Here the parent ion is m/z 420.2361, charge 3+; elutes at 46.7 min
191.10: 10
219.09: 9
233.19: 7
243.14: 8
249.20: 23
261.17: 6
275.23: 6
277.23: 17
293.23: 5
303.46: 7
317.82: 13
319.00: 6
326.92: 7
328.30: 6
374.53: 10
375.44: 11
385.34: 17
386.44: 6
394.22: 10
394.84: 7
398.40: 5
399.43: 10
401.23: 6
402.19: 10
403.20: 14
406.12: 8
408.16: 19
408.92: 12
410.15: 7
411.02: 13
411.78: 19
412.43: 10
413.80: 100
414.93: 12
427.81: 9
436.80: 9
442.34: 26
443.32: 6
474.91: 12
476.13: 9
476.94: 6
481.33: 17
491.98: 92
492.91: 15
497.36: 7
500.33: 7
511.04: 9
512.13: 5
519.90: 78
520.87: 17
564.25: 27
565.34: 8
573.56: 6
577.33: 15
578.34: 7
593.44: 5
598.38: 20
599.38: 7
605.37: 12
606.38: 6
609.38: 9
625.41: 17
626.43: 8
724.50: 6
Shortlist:
  MSRGSIEIPLR [secure]
Modified residues: none
Formula: C53H95N17O16S
Share of listed intensity explained: 9%
Protein match: RNA polymerase-associated protein CTR9 homolog (CTR9, Q6PD62)
Protein positions: 1-11
Order taken from the database: R3-I8, P9-R11
Interpreted peaks:
191.10: 10 a2
219.09: 9 b2
233.19: 7 none
243.14: 8 none
249.20: 23 none
261.17: 6 none
275.23: 6 none
277.23: 17 none
293.23: 5 none
303.46: 7 none
317.82: 13 none
319.00: 6 none
326.92: 7 none
328.30: 6 none
374.53: 10 none
375.44: 11 none
385.34: 17 y3
386.44: 6 y3 13C
394.22: 10 none
394.84: 7 none
398.40: 5 none
399.43: 10 none
401.23: 6 none
402.19: 10 none
403.20: 14 none
406.12: 8 none
408.16: 19 none
408.92: 12 none
410.15: 7 none
411.02: 13 none
411.78: 19 none
412.43: 10 none
413.80: 100 none
414.93: 12 none
427.81: 9 none
436.80: 9 none
442.34: 26 none
443.32: 6 none
474.91: 12 none
476.13: 9 none
476.94: 6 none
481.33: 17 y4-NH3
491.98: 92 none
492.91: 15 none
497.36: 7 none
500.33: 7 none
511.04: 9 none
512.13: 5 none
519.90: 78 none
520.87: 17 none
564.25: 27 y10(2+)
565.34: 8 none
573.56: 6 none
577.33: 15 none
578.34: 7 none
593.44: 5 none
598.38: 20 none
599.38: 7 none
605.37: 12 none
606.38: 6 none
609.38: 9 none
625.41: 17 none
626.43: 8 none
724.50: 6 none

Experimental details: The sample was taken from Homo sapiens. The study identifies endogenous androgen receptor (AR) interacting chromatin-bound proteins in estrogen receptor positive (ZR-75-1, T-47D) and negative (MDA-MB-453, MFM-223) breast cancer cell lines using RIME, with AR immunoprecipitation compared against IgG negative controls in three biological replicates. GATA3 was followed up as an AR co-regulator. Sample conditions: material: breast cancer cell line chromatin; extract: chromatin immunoprecipitation (RIME). Protein digestion was performed with trypsin. Which instrument and fragmentation? LTQ Orbitrap Velos and CID. The fragment scans are low resolution (about ±0.5 m/z).